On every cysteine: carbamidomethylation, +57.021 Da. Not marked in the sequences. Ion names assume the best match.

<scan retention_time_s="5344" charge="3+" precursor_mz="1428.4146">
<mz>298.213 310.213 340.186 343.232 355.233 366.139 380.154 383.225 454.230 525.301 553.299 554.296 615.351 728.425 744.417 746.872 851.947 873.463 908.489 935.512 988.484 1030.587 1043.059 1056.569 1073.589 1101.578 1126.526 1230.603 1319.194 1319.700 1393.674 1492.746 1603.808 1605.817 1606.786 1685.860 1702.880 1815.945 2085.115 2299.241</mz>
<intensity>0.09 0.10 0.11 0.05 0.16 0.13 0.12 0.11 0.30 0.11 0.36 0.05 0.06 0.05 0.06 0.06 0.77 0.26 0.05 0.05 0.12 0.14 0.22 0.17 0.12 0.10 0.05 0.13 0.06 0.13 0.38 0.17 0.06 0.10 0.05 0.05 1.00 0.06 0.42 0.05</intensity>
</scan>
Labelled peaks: 343.232 -> y3, 744.417 -> y6, 873.463 -> y7, 988.484 -> y8, 1101.578 -> y9, 1230.603 -> y10, 1393.674 -> y11, 1492.746 -> y12, 746.872 -> y12^2, 1605.817 -> y13, 1702.880 -> y14, 851.947 -> y14^2, 1815.945 -> y15, 908.489 -> y15^2, 2085.115 -> y18, 1043.059 -> y18^2, 1319.194 -> y23^2, 298.213 -> b3, 1073.589 -> b9, 1685.860 -> y14-NH3, 615.351 -> b5-NH3, 728.425 -> b6-NH3, 1056.569 -> b9-NH3, 310.213 -> PLV internal, 340.186 -> EIP internal, 383.225 -> PTAI internal, 454.230 -> PELN internal, 553.299 -> PELNV internal, 1319.700 -> y23^2 iso1
Sequences that fit:
1) ALIK[Carbamyl]YLDNVSDEEIPELNVPTAIPLVYELDENMRPVK (0.40)
2) anything else (0.60)

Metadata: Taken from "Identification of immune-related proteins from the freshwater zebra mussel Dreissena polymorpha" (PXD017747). Sample from Dreissena polymorpha. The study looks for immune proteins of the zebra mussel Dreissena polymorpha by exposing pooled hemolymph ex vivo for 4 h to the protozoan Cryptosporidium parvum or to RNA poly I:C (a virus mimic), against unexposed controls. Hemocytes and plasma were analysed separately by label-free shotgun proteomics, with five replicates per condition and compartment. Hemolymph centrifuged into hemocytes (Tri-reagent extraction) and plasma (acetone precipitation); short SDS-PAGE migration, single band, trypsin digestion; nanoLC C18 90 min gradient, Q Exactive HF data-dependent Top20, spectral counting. The digesting enzyme was trypsin. Source instrument: Q Exactive HF.